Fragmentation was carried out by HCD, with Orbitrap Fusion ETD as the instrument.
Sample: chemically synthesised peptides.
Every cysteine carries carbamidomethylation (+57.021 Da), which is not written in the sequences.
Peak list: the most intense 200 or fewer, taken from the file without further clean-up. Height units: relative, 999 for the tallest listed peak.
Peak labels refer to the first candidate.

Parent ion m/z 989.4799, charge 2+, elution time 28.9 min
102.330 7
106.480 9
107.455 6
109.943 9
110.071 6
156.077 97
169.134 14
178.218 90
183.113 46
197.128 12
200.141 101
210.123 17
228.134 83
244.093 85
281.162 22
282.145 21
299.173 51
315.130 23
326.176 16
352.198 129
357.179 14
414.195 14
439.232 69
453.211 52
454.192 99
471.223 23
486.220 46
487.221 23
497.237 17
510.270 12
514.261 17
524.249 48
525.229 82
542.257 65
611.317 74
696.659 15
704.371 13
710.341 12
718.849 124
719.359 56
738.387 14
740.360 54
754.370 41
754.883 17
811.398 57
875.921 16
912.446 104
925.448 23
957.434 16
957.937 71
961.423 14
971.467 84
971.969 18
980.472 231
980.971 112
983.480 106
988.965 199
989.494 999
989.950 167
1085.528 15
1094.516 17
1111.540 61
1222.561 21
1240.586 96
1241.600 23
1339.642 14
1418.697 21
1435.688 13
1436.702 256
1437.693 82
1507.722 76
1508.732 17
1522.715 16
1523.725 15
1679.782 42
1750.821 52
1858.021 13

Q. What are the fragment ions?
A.
156.077  y1 +H
352.198  y3 +PV
439.232  y4 +S
510.270  y5 +A
611.317  y6 +T
740.360  y7 +E
811.398  y8 +A
912.446  y9 +T
983.480  y10 +A
1111.540  y11 +Q
1240.586  y12 +E
1339.642  y13 +V
1436.702  y14 +P
718.849  y14++
1507.722  y15 +A
754.370  y15++
1679.782  y17 +GD
1750.821  y18 +A
875.921  y18++
925.448  y19++ +V
228.134  b2 +QV
299.173  b3 +A
471.223  b5 +GD
542.257  b6 +A
738.387  b8 +PV
1094.516  y11-NH3
1222.561  y12-H2O
1418.697  y14-H2O
710.341  y14-NH3++
210.123  b2-H2O
281.162  b3-H2O
282.145  b3-NH3
453.211  b5-H2O
454.192  b5-NH3
524.249  b6-H2O
525.229  b6-NH3
1522.715  b16-NH3
200.141  a2
514.261  a6
980.472  prec-H2O++
989.494  prec++
169.134  internal PV-CO
197.128  internal PV
244.093  internal AGD
315.130  internal AGDA
326.176  internal PVE
357.179  internal VEQ
110.071  imm H
719.359  y14++ 13C
754.883  y15++ 13C
980.971  prec-H2O++ 13C
1241.600  y12 13C
1437.693  y14 13C
1508.732  y15 13C
1523.725  b16-NH3 13C

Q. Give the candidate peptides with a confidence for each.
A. QVAGDAPVEQATAETASPVH (confidence 99%)